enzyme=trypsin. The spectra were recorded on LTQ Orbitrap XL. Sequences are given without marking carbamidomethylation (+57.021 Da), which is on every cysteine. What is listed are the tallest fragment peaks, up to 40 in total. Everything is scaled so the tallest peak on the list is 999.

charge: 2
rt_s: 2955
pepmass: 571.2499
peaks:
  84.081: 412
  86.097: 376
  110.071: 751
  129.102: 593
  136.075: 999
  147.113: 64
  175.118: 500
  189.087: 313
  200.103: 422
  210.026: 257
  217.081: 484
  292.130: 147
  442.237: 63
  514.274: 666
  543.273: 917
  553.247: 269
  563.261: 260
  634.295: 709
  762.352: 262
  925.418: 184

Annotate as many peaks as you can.
  175.118 y1 +R
  563.261 y4 +VCE
  634.295 y5 +A
  762.352 y6 +Q
  925.418 y7 +Y
  217.081 b2 +SE
  189.087 a2
  200.103 internal-QA
  292.130 internal-YQ
  136.075 Imm-Y

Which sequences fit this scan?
{"SEYQAVCER": "confident"}

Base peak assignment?
The peak at m/z 136.075 is assigned to Imm-Y, which represents the immonium ion of tyrosine.

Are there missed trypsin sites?
No, none.